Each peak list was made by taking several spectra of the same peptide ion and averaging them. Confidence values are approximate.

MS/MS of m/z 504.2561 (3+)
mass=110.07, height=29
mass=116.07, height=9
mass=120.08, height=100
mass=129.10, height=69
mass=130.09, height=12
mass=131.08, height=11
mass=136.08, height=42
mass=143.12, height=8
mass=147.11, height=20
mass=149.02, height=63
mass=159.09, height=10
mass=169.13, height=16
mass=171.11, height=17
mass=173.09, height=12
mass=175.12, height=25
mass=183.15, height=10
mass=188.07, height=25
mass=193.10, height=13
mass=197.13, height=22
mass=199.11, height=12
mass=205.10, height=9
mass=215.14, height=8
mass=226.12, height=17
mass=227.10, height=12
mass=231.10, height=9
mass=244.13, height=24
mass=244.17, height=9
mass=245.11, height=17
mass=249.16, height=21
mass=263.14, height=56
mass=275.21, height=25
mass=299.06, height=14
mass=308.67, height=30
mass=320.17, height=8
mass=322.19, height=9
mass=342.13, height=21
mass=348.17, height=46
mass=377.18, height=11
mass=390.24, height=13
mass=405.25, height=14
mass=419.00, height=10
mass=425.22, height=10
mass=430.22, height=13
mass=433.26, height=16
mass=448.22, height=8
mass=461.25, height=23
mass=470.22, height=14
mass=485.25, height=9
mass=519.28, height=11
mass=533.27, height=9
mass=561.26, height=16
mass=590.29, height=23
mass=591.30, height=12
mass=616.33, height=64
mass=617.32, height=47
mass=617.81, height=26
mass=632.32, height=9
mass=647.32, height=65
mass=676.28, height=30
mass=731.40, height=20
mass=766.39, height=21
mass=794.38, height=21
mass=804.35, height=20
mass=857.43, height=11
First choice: E(pyro)VHIEGFTPEDKK
Confidence: near certain, 99%
Alternatives: none close
Molecular formula: C68H103N17O22 | Theoretical neutral mass: 1509.7464 Da | Residues the ladder does not order: E1-H3
Fragment assignments: y1 147.11; y2 275.21; y3 390.24; y4 519.28; y5 616.33; y5++ 308.67; b3 348.17; b4 461.25; b5 590.29; b6 647.32; b7 794.38; b8++ 448.22; b10++ 561.26; y1-H2O 129.10; y1-NH3 130.09; b2-H2O 193.10; a3 320.17; a4 433.26; a7 766.39; int(PED) 342.13; int(PEDK) 470.22; immonium H 110.07; immonium F 120.08; b5 isotope 591.30; y5 isotope 617.32

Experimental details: Source species: Escherichia coli. Fragmentation | HCD.